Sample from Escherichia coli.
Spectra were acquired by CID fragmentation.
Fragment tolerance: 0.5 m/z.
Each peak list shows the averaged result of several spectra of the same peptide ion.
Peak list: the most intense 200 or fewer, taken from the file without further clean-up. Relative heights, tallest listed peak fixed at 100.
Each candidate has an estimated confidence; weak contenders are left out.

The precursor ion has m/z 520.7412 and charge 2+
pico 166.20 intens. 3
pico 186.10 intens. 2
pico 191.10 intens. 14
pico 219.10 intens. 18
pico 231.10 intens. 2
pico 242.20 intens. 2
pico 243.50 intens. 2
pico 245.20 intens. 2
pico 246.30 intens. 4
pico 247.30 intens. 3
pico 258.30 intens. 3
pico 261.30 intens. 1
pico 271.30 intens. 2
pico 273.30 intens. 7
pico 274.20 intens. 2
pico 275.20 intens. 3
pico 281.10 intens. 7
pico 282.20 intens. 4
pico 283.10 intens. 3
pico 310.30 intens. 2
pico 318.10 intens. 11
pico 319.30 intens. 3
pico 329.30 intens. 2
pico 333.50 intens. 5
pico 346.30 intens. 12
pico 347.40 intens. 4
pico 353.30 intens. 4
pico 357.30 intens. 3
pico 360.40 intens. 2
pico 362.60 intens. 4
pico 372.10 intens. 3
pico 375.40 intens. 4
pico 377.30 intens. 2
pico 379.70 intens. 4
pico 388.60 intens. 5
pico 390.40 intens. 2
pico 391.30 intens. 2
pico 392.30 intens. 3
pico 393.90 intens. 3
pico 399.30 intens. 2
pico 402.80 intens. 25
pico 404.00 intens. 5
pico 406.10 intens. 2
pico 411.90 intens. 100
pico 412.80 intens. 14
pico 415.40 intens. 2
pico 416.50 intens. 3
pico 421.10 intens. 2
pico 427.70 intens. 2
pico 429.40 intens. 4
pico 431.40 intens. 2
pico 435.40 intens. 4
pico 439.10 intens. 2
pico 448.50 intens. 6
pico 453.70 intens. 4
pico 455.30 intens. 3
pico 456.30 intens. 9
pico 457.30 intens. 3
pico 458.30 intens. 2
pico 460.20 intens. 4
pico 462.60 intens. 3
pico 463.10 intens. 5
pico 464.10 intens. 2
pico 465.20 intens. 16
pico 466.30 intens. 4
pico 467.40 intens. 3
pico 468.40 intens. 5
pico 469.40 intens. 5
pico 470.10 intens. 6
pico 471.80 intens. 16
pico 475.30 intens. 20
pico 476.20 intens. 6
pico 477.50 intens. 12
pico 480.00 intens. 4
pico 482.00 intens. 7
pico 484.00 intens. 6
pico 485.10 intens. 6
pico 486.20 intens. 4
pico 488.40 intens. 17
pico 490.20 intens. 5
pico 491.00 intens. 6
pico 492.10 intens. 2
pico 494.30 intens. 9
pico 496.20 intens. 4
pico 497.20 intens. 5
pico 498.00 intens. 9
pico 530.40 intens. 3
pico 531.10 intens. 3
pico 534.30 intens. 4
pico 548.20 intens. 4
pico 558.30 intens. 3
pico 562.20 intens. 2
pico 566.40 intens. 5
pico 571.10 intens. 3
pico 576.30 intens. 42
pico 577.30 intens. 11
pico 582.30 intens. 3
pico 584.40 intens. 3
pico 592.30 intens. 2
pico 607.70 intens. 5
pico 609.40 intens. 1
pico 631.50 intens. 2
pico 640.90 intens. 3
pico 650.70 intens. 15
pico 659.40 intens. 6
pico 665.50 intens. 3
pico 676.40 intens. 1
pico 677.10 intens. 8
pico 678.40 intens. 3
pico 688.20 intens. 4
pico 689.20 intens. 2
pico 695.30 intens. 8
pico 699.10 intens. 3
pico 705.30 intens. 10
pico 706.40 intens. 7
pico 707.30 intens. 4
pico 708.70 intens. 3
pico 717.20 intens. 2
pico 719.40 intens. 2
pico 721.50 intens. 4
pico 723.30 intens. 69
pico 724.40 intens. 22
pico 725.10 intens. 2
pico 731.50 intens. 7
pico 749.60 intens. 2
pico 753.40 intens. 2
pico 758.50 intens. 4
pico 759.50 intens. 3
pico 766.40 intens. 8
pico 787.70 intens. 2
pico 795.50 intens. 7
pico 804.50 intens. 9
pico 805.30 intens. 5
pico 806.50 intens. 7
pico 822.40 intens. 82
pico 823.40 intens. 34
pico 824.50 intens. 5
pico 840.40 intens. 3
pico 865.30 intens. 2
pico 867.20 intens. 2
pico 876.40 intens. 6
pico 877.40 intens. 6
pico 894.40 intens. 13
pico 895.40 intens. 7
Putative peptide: SMVM[Oxidation]TEAQK 99%
Modified residues: oxidation on M4 | Chemical formula: C41H73N11O16S2 | Intensity explained: 55% | Bonds covered: 8 of 8 | Taxon: Escherichia coli
Identified fragments:
275.20,y_2
346.30,y_3
475.30,y_4
576.30,y_5
723.30,y_6
822.40,y_7
411.90,y_7++
477.50,y_8++
219.10,b_2
318.10,b_3
465.20,b_4
695.30,b_6
766.40,b_7
894.40,b_8
558.30,y_5-H2O
705.30,y_6-H2O
804.50,y_7-H2O
402.80,y_7-H2O++
548.20,b_5-H2O
876.40,b_8-H2O
191.10,a_2
466.30,b_4 isotope
476.20,y_4 isotope
577.30,y_5 isotope
724.40,y_6 isotope
823.40,y_7 isotope
895.40,b_8 isotope